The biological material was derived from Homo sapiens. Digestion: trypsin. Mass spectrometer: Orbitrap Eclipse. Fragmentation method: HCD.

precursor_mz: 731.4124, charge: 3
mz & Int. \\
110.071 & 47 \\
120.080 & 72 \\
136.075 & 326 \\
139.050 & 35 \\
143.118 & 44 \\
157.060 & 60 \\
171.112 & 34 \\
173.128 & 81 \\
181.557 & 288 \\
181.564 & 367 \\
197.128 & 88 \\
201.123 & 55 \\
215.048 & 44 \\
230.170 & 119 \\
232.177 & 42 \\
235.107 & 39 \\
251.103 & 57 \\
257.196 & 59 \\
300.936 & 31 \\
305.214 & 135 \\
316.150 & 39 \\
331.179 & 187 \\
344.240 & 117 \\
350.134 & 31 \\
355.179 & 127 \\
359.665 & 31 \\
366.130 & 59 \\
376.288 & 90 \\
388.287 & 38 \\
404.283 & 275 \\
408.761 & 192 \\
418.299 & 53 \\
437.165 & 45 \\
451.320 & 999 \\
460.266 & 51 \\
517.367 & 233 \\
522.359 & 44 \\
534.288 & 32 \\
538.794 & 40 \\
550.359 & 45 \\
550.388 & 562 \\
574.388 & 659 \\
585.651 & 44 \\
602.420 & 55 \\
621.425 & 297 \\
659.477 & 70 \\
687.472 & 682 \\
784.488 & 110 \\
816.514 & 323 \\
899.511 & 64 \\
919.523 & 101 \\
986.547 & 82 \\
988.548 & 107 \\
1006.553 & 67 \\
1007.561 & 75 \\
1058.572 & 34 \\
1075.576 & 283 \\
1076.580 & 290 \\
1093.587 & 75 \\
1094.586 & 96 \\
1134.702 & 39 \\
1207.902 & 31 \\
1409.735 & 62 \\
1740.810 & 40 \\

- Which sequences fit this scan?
  (tmtpro)-VIGIECSSISDYAVK(tmtpro)
Estimated probability: 0.99
Could also be: none close

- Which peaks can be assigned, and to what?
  [(136.075, "imm(Y)"), (143.118, "internal IG-CO"), (171.112, "internal IG"), (173.128, "internal SI-CO"), (201.123, "internal SI"), (235.107, "internal YA"), (305.214, "tag ion"), (316.150, "internal ISD"), (350.134, "internal DYA"), (366.130, "internal SDY"), (376.288, "a1"), (404.283, "b1"), (437.165, "internal SDYA"), (451.320, "y1"), (517.367, "b2"), (550.388, "y2"), (574.388, "b3"), (621.425, "y3"), (659.477, "a4"), (687.472, "b4"), (784.488, "y4"), (816.514, "b5"), (899.511, "y5"), (919.523, "b6"), (986.547, "y6"), (988.548, "b7-H2O"), (1006.553, "b7"), (1007.561, "b7 isotope"), (1075.576, "b8-H2O"), (1076.580, "b8-H2O isotope"), (1093.587, "b8"), (1094.586, "b8 isotope")]